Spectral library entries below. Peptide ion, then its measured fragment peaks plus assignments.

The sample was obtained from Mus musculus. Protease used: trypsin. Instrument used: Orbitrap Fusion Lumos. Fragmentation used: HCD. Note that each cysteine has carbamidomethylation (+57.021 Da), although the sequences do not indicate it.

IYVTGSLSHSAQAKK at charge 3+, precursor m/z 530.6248
129.102[546] (y1-18)
130.085[66] (y1-17)
136.076[502] (imm. Y)
143.117[74]
147.112[259] (y1)
171.112[66]
175.119[230]
178.270[90]
185.165[651]
201.122[105]
204.134[205]
213.160[348]
235.143[114]
249.159[787] (a2)
262.151[194]
272.172[92]
275.172[191]
277.154[395] (b2)
302.138[74]
444.217[127]
496.228[82]
504.274[68]
509.774[74]
521.223[81]
522.764[84]
524.947[66] (prec-17^3)
543.778[193]
557.304[262] (y11^2)
593.312[109]
598.823[92] (y12-18^2)
603.265[311]
604.276[317]
607.827[715] (y12^2)
618.358[72]
641.330[73]
646.308[167]
657.363[1000] (y13^2)
674.328[318]
674.841[195]
678.354[124]
717.313[213]
718.316[253]
722.372[75] (b14^2)
728.370[138]
730.372[92] (y14-17^2)
731.385[80]
738.894[361] (y14^2)
759.406[120]
769.422[72] (y7)
787.415[253]
790.352[80]
829.347[111]
830.325[71]
846.359[390]
847.358[919]
856.465[159] (y8)
858.445[214]
889.426[110]
915.469[140]
933.488[83]
946.426[236]
1086.544[133]
1113.591[71] (y11)
1214.658[82] (y12)
Probability correct: 99%

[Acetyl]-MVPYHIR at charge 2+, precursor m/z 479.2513
120.081[75]
121.591[12]
129.102[30]
130.086[16]
132.102[36]
135.383[12]
135.937[10]
136.076[75] (imm. Y)
138.857[11]
146.063[32] (a1)
147.112[18]
169.133[24] (internal-VP-28)
172.070[12]
173.129[16]
174.058[42] (b1)
175.119[72] (y1)
178.260[70]
178.278[30]
182.782[13]
185.165[19]
190.953[12]
197.128[14] (internal-VP)
199.182[18]
213.135[25]
231.553[14]
233.127[71] (internal-PY-28)
240.137[15]
244.213[19]
261.123[23] (internal-PY)
269.955[31]
273.126[33] (b2)
283.144[30]
288.202[48] (y2)
309.182[25]
343.192[481] (y5^2)
392.727[54] (y6^2)
398.180[33] (internal-PYH)
425.260[137] (y3)
430.731[17]
442.279[20]
470.255[22]
511.265[18] (internal-PYHI)
586.391[26]
588.326[165] (y4)
661.284[24]
668.353[52] (y5-17)
685.377[1000] (y5)
746.345[29]
784.442[68] (y6)
814.352[40]
Probability correct: 99%